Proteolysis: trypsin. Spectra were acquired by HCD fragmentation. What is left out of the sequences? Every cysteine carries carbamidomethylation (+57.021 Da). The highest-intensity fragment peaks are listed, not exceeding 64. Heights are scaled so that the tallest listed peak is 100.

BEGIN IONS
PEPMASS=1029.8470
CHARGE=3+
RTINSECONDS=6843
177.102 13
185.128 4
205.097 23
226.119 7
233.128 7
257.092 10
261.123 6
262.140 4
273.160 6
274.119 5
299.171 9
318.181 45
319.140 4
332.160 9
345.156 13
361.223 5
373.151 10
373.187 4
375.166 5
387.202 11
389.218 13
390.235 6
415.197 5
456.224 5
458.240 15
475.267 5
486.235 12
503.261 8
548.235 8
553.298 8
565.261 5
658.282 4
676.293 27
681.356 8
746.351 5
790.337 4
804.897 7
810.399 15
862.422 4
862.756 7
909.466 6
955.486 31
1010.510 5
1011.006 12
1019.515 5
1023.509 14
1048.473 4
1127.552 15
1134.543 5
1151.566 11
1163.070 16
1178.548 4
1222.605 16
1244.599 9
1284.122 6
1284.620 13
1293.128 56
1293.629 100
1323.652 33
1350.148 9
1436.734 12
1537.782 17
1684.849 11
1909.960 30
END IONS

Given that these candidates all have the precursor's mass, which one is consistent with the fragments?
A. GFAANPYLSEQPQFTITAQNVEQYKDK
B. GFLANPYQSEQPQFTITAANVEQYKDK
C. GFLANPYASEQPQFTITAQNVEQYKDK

C, GFLANPYASEQPQFTITAQNVEQYKDK. A count of matched b and y ions gives 19 for A, 15 for B and 26 for C.

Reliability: 90%
Annotation: y(2) = 262.140, y(3) = 390.235, y(4) = 553.298, y(5) = 681.356, y(6) = 810.399, y(7) = 909.466, y(8) = 1023.509, y(9) = 1151.566, y(10) = 1222.605, y(11) = 1323.652, y(12) = 1436.734, y(13) = 1537.782, y(14) = 1684.849, y(16) = 1909.960, y(16)++ = 955.486, y(17)++ = 1019.515, y(19)++ = 1127.552, y(20)++ = 1163.070, y(21)++ = 1244.599, y(22)++ = 1293.128, y(23)++ = 1350.148, b(2) = 205.097, b(3) = 318.181, b(4) = 389.218, b(5) = 503.261, b(11) = 1178.548, y(9)-NH3 = 1134.543, y(17)-H2O++ = 1010.510, y(17)-NH3++ = 1011.006, y(22)-H2O++ = 1284.122, y(22)-NH3++ = 1284.620, b(5)-NH3 = 486.235, b(7)-NH3 = 746.351, a(2) = 177.102, a(4) = 361.223, a(5) = 475.267, internal LA = 185.128, internal QP = 226.119, internal PY-CO = 233.128, internal PY = 261.123, internal LAN = 299.171, internal PYA = 332.160, internal PQF = 373.187, internal NPY = 375.166, internal PYASE = 548.235, internal PYASEQ = 676.293, y(22)++ M+1 = 1293.629